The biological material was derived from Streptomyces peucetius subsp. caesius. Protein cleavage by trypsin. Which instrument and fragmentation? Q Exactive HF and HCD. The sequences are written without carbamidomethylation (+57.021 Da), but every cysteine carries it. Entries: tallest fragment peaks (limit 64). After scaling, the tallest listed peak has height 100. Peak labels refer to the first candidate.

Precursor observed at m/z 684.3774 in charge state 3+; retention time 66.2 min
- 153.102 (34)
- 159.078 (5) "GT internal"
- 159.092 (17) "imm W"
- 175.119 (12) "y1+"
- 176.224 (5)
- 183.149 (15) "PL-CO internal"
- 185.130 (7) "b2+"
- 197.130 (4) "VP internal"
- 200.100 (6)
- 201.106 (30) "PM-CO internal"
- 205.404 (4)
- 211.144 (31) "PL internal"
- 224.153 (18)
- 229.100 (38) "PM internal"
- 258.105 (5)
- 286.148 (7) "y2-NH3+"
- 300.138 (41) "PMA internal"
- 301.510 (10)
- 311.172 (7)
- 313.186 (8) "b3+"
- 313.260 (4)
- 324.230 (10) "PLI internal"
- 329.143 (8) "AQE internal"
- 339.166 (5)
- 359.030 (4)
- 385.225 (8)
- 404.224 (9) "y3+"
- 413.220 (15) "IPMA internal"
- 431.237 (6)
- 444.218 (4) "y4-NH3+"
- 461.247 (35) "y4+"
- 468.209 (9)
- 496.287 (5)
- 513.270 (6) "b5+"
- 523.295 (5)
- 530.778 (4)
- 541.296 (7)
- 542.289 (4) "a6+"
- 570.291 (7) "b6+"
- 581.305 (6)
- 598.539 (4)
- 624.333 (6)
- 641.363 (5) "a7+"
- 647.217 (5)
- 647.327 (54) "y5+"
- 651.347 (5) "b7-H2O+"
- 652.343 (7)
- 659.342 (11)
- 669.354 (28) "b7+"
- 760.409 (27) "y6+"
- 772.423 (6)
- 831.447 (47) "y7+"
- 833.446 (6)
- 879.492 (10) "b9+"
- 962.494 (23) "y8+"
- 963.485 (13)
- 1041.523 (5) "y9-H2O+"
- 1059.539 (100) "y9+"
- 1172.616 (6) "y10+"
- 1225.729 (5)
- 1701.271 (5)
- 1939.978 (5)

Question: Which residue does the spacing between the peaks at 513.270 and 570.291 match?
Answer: The spacing comes out at 57.021. That corresponds to glycine (G), residue mass 57.021.

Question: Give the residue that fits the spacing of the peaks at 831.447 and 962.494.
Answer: The difference is 131.047, which corresponds to methionine (M), residue mass 131.040.

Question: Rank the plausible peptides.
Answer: LAQEAGVPLIPMALWGTQR (0.99)

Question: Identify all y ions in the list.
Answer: y1, y3, y4, y5, y6, y7, y8, y9 and y10.